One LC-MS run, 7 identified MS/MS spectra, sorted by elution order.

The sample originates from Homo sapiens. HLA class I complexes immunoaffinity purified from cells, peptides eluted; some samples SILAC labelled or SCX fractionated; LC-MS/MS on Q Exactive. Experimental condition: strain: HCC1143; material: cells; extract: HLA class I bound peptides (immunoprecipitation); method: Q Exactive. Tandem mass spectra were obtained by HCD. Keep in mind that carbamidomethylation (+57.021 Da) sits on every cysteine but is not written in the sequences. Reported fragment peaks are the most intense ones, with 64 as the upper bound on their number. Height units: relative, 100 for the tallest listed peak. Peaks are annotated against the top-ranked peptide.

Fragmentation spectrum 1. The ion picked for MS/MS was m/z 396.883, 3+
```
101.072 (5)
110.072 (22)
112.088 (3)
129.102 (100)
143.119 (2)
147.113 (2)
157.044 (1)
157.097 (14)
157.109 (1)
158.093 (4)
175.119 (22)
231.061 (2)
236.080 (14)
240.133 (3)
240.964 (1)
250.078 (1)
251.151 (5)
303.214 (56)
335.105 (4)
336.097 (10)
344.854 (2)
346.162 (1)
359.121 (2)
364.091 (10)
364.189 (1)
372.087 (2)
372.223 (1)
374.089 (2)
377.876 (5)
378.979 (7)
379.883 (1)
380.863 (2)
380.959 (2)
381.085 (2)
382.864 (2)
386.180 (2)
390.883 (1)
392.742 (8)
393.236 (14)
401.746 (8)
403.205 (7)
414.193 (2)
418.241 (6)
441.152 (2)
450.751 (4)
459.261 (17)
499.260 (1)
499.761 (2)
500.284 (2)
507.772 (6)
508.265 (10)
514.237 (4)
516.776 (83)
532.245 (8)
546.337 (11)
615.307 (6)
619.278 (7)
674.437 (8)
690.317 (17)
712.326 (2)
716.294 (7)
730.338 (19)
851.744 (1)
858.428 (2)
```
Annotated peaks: y1+ +R (175.12) | y2+ +K (303.21) | y3+ +D (418.24) | y4+ +K (546.34) | y5+ +K (674.44) | y6++ +Q (401.75) | y7++ +D (459.26) | y8++ +D (516.78) | y8+++ (344.85) | y9+++ +V (377.88) | b2+ +GV (157.10) | b9++ (507.77) | y1-H2O+ (157.11) | y1-NH3+ (158.09) | y6-H2O++ (392.74) | y6-NH3++ (393.24) | y7-NH3++ (450.75) | y8-NH3++ (508.27) | a2+ (129.10) | p-H2O+++ (390.88) | int. DD (231.06) | int. DDQ (359.12) | int. KKD (372.22) | int. DQKK (500.28) | immonium Q (101.07) | immonium R-NH3 (112.09)
ID: GVDDQKKDKR
Est. probability: 99%
Mods: none
Molecular formula: C48H85N17O18
Protein's organism: Homo sapiens

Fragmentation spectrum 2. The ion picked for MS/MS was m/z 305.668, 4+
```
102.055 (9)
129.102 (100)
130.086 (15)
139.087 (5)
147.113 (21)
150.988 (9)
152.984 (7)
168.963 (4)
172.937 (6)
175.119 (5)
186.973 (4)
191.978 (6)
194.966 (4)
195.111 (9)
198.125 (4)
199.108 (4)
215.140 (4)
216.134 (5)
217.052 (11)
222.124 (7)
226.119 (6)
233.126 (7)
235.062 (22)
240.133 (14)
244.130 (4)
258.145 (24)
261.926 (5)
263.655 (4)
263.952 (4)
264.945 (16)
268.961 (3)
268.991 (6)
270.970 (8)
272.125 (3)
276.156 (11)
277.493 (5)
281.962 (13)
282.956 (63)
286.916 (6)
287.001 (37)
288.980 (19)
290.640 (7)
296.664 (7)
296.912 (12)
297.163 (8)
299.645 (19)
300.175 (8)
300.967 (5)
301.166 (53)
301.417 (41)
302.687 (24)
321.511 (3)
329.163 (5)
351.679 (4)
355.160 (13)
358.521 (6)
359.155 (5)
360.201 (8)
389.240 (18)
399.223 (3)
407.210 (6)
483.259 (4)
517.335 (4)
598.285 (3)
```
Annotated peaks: y1+ +K (147.11) | y2+ +E (276.16) | y3+ +L (389.24) | y4+ +K (517.34) | y5++ +S (302.69) | y6++ +D (360.20) | y8+++ +DK (321.51) | b2+ +EK (258.15) | b9+++ (358.52) | y1-H2O+ (129.10) | y1-NH3+ (130.09) | b2-H2O+ (240.13) | b3-H2O+ (355.16) | b4-H2O+ (483.26) | b5-H2O+ (598.29) | b5-H2O++ (299.65) | b7-H2O++ (407.21) | a1+ (102.06) | p-H2O++++ (301.17) | int. DKD (359.16) | p-H2O++++ isotope (301.42)
ID: EKDKDSKLEK
Est. probability: 99%
Mods: none
Molecular formula: C51H90N14O20
Protein's organism: Homo sapiens

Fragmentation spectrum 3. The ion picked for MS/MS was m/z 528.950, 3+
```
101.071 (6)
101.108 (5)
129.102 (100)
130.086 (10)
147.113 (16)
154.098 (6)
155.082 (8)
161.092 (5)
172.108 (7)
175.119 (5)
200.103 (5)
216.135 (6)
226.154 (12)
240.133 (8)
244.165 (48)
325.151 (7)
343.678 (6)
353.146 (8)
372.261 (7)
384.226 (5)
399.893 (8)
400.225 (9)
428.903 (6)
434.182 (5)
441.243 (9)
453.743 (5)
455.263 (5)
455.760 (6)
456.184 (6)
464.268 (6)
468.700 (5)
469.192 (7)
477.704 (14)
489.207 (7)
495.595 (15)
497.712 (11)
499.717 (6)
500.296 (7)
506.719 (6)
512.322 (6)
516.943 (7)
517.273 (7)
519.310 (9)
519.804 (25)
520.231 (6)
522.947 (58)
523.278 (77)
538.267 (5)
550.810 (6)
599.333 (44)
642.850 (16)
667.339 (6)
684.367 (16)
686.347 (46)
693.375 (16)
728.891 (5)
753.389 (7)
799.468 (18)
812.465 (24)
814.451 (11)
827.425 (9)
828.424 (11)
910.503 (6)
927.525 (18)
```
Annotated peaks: y1+ +K (147.11) | y7+ (686.35) | y7++ (343.68) | y11++ (550.81) | y12++ +P (599.33) | y13++ +S (642.85) | y13+++ (428.90) | y14++ +T (693.38) | y15++ +A (728.89) | b2+ +QA (200.10) | y1-H2O+ (129.10) | y1-NH3+ (130.09) | y14-H2O++ (684.37) | b6-H2O+ (538.27) | b8-H2O+ (753.39) | b9-H2O++ (441.24) | a1+ (101.07) | a2+ (172.11) | p-H2O+++ (522.95) | p-NH3+++ (523.28) | int. SK (216.14) | int. KP (226.15) | int. PASK (384.23) | int. PASKK (512.32) | immonium K (101.11)
ID: QATSPASKKPAQEGGK
Est. probability: 99%
Mods: none
Molecular formula: C66H113N21O24
Protein's organism: Homo sapiens

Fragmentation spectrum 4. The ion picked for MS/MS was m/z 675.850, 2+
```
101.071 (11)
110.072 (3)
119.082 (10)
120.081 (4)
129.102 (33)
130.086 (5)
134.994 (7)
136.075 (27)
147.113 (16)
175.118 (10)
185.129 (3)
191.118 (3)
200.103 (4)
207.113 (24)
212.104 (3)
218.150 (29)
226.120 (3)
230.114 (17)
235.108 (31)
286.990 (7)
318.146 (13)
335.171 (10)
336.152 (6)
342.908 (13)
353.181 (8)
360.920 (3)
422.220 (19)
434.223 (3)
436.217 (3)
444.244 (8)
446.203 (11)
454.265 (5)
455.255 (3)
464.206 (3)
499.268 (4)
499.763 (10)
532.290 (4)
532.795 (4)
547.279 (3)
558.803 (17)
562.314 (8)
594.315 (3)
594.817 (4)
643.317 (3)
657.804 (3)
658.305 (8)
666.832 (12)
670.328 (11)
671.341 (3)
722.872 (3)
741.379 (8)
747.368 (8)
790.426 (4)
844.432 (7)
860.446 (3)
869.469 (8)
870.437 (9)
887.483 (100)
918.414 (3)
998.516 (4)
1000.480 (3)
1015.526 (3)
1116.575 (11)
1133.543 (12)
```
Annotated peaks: y1+ +K (147.11) | y2+ +A (218.15) | y4+ +TD (434.22) | y5+ +K (562.31) | y7+ +LD (790.43) | y8+ +P (887.48) | y8++ (444.24) | y9+ +Q (1015.53) | y10+ +T (1116.58) | y10++ (558.80) | y11++ +A (594.32) | b2+ +YA (235.11) | b3+ +T (336.15) | b4+ +Q (464.21) | b10+ (1133.54) | y1-H2O+ (129.10) | y1-NH3+ (130.09) | y8-H2O+ (869.47) | y9-NH3+ (998.52) | y9-H2O++ (499.27) | y9-NH3++ (499.76) | b3-H2O+ (318.15) | b4-H2O+ (446.20) | a2+ (207.11) | a4+ (436.22) | p-H2O++ (666.83) | int. TQ-H2O (212.10) | int. QP (226.12) | int. TQ (230.11) | int. PLDK (454.27) | immonium Q (101.07) | immonium Y (136.08) | y11++ isotope (594.82)
ID: YATQPLDKTDAK
Est. probability: 99%
Mods: none
Molecular formula: C59H95N15O21
Protein's organism: Homo sapiens

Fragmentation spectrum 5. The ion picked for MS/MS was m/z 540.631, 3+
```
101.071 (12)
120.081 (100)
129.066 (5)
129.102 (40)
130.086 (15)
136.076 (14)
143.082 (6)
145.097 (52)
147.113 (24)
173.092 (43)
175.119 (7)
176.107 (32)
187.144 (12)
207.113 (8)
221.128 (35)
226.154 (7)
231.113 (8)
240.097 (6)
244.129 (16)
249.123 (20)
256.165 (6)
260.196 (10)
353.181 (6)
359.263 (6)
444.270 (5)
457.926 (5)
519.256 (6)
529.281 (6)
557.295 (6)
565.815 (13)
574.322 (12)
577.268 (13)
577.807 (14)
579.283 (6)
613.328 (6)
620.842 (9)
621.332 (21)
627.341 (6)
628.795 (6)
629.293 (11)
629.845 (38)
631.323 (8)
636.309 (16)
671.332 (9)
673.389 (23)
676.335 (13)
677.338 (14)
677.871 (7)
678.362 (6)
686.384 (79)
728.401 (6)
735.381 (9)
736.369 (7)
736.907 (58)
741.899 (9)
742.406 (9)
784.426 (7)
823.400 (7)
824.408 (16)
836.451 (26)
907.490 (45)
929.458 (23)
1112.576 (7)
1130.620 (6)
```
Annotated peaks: y1+ +K (147.11) | y2+ +L (260.20) | y3+ +V (359.26) | y7++ (444.27) | y9+ +NE (1130.62) | y9++ (565.82) | y10++ +Q (629.85) | y11++ +I (686.38) | y11+++ (457.93) | y12++ +T (736.91) | b2+ +FT (249.12) | b10++ (631.32) | y1-H2O+ (129.10) | y1-NH3+ (130.09) | y6-NH3+ (742.41) | y9-NH3++ (557.30) | y10-H2O++ (620.84) | y10-NH3++ (621.33) | y11-NH3++ (677.87) | y12-NH3++ (728.40) | b2-H2O+ (231.11) | a2+ (221.13) | immonium Q (101.07) | immonium F (120.08)
ID: FTIQNEKREDVLK
Est. probability: 99%
Mods: none
Molecular formula: C71H118N20O23
Protein's organism: Homo sapiens

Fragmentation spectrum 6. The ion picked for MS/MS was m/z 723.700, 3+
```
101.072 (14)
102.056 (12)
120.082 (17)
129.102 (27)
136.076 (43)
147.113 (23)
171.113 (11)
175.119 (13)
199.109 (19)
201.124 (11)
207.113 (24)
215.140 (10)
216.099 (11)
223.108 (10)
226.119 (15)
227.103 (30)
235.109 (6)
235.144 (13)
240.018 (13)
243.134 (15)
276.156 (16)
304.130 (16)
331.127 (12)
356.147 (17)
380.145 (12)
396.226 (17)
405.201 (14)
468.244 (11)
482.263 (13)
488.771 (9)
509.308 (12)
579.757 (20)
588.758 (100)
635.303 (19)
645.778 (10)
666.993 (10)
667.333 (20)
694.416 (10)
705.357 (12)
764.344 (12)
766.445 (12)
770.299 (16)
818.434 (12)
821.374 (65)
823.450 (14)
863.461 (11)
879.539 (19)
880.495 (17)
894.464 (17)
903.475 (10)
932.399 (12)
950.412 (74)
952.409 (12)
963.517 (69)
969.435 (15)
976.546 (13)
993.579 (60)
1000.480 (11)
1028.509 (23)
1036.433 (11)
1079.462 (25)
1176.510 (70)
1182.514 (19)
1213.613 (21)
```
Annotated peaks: y1+ +K (147.11) | y2+ +E (276.16) | y3+ +E (405.20) | y5+ +MV (635.30) | y6+ +E (764.34) | y7+ +G (821.37) | y8+ +E (950.41) | y9+ +E (1079.46) | y10+ +P (1176.51) | y10++ (588.76) | y11++ +N (645.78) | y17+++ (666.99) | y18++ +G (1028.51) | b2+ +IG (171.11) | b4+ +PQ (396.23) | b5+ +L (509.31) | b7+ +KE (766.45) | b8+ +L (879.54) | b9+ +N (993.58) | y1-H2O+ (129.10) | y8-H2O+ (932.40) | y10-H2O++ (579.76) | b9-NH3+ (976.55) | b9-NH3++ (488.77) | int. PE-CO (199.11) | int. EL-CO (215.14) | int. PQ (226.12) | int. PE (227.10) | int. EL (243.13) | int. PEE (356.15) | immonium Q (101.07) | immonium E (102.06) | y17+++ isotope (667.33)
ID: IGPQLKELNPEEGEMVEEK
Est. probability: 99%
Mods: none
Molecular formula: C93H153N23O34S
Protein's organism: Homo sapiens

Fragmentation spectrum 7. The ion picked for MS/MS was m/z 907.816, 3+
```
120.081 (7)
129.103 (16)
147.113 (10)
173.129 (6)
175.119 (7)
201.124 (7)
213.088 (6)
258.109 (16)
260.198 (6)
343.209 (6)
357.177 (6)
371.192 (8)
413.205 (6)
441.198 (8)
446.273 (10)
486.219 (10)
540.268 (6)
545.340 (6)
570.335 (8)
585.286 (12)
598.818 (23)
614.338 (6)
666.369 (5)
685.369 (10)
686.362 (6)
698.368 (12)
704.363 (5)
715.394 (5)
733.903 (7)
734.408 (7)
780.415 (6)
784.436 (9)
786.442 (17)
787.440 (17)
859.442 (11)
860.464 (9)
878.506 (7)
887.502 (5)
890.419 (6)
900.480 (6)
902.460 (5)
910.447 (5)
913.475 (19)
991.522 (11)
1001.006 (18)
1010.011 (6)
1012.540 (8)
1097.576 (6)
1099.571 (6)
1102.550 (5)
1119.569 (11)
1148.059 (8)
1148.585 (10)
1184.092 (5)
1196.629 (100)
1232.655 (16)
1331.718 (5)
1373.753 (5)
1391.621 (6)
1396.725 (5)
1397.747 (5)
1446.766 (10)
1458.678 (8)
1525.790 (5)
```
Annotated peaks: y1+ +R (175.12) | y3+ +AP (343.21) | y5+ +VQ (570.34) | y6+ +D (685.37) | y7+ +V (784.44) | y8+ +E (913.48) | y9+ +V (1012.54) | y10+ +S (1099.57) | y11+ +P (1196.63) | y11++ (598.82) | y13+ +SL (1396.73) | b7+ (715.39) | b8+ +A (786.44) | b11+ +PDV (1097.58) | b15+ (1525.79) | b7-NH3+ (698.37) | int. PSVE (413.21) | int. PDVE (441.20) | int. PDVEV (540.27) | b8+ isotope (787.44)
ID: VSKAEVTAPDVEVSLPSVEVDVQAPR
Est. probability: 99%
Mods: none
Molecular formula: C118H197N31O42
Protein's organism: Homo sapiens